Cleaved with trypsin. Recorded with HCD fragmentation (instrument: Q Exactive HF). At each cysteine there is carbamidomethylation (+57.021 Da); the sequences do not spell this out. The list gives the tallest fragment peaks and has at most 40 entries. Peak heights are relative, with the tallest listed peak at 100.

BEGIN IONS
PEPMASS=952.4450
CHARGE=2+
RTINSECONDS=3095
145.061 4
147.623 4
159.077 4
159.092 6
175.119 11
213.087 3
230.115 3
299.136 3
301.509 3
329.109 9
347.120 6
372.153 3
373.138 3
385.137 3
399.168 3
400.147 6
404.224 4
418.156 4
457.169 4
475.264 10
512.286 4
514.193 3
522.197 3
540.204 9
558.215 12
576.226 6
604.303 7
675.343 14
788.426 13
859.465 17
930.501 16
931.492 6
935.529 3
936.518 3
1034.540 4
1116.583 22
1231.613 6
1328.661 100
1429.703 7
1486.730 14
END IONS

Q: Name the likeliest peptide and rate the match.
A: SGSDAGTPDWAALAEASAAR
How sure: 99%

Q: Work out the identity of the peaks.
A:
175.119,y1+
404.224,y4+
475.264,y5+
604.303,y6+
675.343,y7+
788.426,y8+
859.465,y9+
930.501,y10+
1116.583,y11+
1231.613,y12+
1328.661,y13+
1429.703,y14+
1486.730,y15+
145.061,b2+
347.120,b4+
418.156,b5+
576.226,b7+
329.109,b4-H2O+
400.147,b5-H2O+
457.169,b6-H2O+
558.215,b7-H2O+
159.077,internal GT
213.087,internal PD
230.115,internal AGT
399.168,internal PDW
159.092,immonium W